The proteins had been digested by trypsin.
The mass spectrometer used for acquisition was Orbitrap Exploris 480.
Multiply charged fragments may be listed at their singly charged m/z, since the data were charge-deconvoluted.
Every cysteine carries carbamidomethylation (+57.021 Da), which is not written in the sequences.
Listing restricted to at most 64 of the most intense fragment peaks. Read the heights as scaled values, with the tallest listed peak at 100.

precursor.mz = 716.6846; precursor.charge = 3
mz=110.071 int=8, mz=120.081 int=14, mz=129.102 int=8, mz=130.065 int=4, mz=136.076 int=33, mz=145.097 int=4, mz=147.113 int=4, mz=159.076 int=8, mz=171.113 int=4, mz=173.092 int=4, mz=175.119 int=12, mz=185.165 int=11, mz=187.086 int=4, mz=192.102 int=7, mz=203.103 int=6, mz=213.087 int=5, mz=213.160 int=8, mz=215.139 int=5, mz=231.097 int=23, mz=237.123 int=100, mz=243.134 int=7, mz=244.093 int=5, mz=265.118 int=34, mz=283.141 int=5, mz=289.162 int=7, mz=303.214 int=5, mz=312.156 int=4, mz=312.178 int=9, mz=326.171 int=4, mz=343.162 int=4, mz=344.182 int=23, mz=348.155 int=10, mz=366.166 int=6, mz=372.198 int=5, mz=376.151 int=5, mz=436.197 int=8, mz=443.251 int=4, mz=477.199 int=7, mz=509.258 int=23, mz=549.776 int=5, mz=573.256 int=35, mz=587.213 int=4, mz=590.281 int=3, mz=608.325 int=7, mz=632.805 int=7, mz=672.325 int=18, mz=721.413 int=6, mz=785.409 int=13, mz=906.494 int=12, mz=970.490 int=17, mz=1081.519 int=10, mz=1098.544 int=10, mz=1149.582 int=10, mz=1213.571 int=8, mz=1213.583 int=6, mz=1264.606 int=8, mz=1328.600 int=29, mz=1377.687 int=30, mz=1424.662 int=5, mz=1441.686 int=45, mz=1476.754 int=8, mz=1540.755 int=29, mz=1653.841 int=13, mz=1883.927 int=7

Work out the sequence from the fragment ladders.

A neutral mass of 2147.032 Da follows from the precursor at m/z 716.6846 with charge 3+.

Reading the y ions from the C-terminus, with water plus a proton (19.018) as the start:
y1 175.119: +156.101 = R
y2 289.162: +114.043 = N
y3 436.197: +147.035 = M(+15.99)
y4 573.256: +137.059 = H
y5 672.325: +99.069 = V
y6 785.409: +113.084 = L/I
y8 970.490: +185.081 = perhaps A + N, or G + Q (order unknown)
y9 1098.544: +128.054 = Q
y10 1213.571: +115.027 = D
y11 1328.600: +115.029 = D
y12 1441.686: +113.086 = L/I
y13 1540.755: +99.069 = V
y14 1653.841: +113.086 = L/I
y16 1883.927: +230.086 = perhaps E + T (order unknown)
Spacing between the final y ion and MH+: 264.11 = perhaps T + Y (order unknown)

b ions, from the N-terminus, starting at a proton (1.007):
b2 265.118: +264.111 = perhaps T + Y (order unknown)
b3 366.166: +101.048 = T

Given the precursor mass, the b ion at 366.166 and the y ion at 1653.841 break bonds that are 129.04 apart: E

From these steps alone: [264.111]TELVLDDQ[185.081]LVHM[+15.9949]NR. Any L could be I.

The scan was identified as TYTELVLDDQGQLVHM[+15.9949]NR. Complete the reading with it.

Gap 264.111 -> TY (264.111)
Gap 185.081 -> GQ (185.080)
Calculated mass 2147.032 Da; observed 2147.032 Da.

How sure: firm
Peaks accounted for: 237.123 (a2), 1441.686 (y12), 573.256 (y4), 265.118 (b2), 136.076 (imm(Y)), 1377.687 (y12-64), 1328.600 (y11), 1540.755 (y13), 344.182 (internal TEL), 231.097 (internal TE), 509.258 (y4-64), 672.325 (y5), 970.490 (y8), 785.409 (y6), 1653.841 (y14), 175.119 (y1), 906.494 (y8-64), 185.165 (internal LV-28), 1098.544 (y9), 1081.519 (y9-17), 1149.582 (y10-64), 348.155 (b3-18), 1213.571 (y10), 436.197 (y3), 110.071 (imm(H)), 1476.754 (y13-64), 1264.606 (y11-64), 213.160 (internal LV), 608.325 (y5-64), 477.199 (b4-18), 1883.927 (y16), 243.134 (internal EL), 289.162 (y2), 366.166 (b3), 203.103 (internal TE-28), 721.413 (y6-64), 213.087 (internal TE-18), 244.093 (internal DQ), 1424.662 (y12-17), 215.139 (internal EL-28), 372.198 (y3-64), 549.776 (y9^2+), 443.251 (internal TELV), 326.171 (internal TEL-18), 590.281 (b5-18)